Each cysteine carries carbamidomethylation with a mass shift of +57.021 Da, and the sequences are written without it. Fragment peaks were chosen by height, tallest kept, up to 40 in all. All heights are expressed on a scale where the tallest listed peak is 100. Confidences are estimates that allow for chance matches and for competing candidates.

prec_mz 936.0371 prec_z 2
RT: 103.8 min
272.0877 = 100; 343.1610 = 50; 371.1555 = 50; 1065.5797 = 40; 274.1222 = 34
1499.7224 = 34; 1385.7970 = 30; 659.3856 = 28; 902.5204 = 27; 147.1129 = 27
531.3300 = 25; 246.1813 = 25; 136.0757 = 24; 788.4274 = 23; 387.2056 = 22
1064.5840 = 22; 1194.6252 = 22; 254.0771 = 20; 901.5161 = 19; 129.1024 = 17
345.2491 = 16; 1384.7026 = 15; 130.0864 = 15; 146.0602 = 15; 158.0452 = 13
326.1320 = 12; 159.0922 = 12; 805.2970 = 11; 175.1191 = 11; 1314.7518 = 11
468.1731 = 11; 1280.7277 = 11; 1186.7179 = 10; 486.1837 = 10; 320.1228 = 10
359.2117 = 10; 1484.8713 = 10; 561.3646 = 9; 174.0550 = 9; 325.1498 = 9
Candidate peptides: {"AAMLVAQDVNVVVSTLLK": "90%"}
Formula: C83H147N21O25S
Calculated mass: 1870.0598 Da
From protein: Peptidase (Esi_0060_0115, D8LQV2)
Residues: 301-318
Species: Ectocarpus siliculosus
Measured neutral mass: 1870.060 Da
Residues the ladder does not order: A1-M3, D8-V13, S14-L17
Identified fragments: 147.1129 = y1, 561.3646 = y5, 1186.7179 = y11, 1314.7518 = y12, 1385.7970 = y13, 1484.8713 = y14, 274.1222 = b3, 387.2056 = b4, 129.1024 = y1-H2O, 130.0864 = y1-NH3, 1194.6252 = b12-NH3, 359.2117 = a4, 343.1610 = int. QDV

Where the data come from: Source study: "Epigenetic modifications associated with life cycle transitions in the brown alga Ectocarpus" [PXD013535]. The specimen is from Ectocarpus siliculosus. Proteins were subjected to digestion with trypsin. Which instrument and fragmentation? Q Exactive HF-X and HCD.